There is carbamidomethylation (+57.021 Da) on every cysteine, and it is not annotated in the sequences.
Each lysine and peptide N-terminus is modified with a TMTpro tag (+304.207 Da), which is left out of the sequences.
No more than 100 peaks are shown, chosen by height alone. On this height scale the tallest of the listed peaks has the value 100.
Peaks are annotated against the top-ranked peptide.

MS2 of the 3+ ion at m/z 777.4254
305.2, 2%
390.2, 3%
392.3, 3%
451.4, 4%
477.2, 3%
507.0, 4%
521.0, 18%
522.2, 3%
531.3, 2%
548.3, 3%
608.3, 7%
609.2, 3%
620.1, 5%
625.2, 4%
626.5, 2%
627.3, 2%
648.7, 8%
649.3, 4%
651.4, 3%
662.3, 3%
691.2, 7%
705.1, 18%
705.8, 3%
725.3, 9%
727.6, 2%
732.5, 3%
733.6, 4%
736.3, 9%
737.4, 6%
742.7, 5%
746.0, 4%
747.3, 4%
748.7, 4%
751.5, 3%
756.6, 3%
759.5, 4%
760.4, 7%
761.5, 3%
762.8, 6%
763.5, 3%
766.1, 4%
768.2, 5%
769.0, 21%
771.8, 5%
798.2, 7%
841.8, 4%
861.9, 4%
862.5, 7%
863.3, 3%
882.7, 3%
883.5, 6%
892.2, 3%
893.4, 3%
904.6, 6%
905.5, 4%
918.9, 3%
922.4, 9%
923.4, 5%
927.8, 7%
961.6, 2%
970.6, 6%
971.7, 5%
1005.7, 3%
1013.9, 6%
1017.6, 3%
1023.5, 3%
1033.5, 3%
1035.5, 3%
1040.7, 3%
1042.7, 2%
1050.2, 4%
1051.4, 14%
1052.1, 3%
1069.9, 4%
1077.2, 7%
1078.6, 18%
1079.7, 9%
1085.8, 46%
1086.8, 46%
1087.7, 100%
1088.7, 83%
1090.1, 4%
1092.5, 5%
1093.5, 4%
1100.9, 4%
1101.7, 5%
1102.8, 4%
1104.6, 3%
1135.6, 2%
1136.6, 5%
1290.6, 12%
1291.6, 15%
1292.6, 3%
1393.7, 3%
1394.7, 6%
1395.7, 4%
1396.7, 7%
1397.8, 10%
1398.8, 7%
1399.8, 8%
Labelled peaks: 390.2 is y3 +SQR; 477.2 is y4 +S; 548.3 is y5 +A; 649.3 is y6 +T; 736.3 is y7 +S; 922.4 is y8 +W; 1035.5 is y9 +L; 1092.5 is y10 +G; 1290.6 is y12 +PT; 392.3 is b1 +S; 608.3 is b3 +SE; 1040.7 is b4 +K; 521.0 is b4++; 648.7 is b7++ +PTG; 705.1 is b8++ +L; 1078.6 is b15++; 609.2 is b3 13C; 737.4 is y7 13C; 923.4 is y8 13C; 1093.5 is y10 13C
Proposed peptides:
#1 SSEKPTGLWSTASSQR - 99%
Modifications: only the fixed ones
Calculated mass: 2329.2523 Da
Explained intensity: 18%
Bonds covered: 12 of 15
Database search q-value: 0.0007
Protein match: LIM domain-containing protein 1 (LIMD1, Q9UGP4)
Location: 255-270
Taxon: Homo sapiens
Precursor neutral mass: 2329.254 Da

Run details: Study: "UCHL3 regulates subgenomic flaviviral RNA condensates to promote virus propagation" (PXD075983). Derived from Homo sapiens. The study asks which host proteins associate with Zika virus subgenomic flaviviral RNA (sfRNA) during infection. HEK293 cells expressing a BoxB-tagged sfRNA or a control RNA motif together with the BASU biotin ligase were infected with Zika virus or mock-infected, and biotinylated proteins were captured on streptavidin and quantified by isobaric-labelled LC-MS/MS. Sample details: strain: HEK293; material: streptavidin pulldown of cell lysate; extract: biotinylated proteins (BASU proximity labelling, streptavidin enrichment); mixed conditions: ZIKV sfRNA-BoxB or control RNA motif, Zika virus or mock infection. Protease for the digest: trypsin. Data were collected with CID fragmentation on Q Exactive HF. Low-resolution MS/MS; allow 0.5 m/z on fragment masses.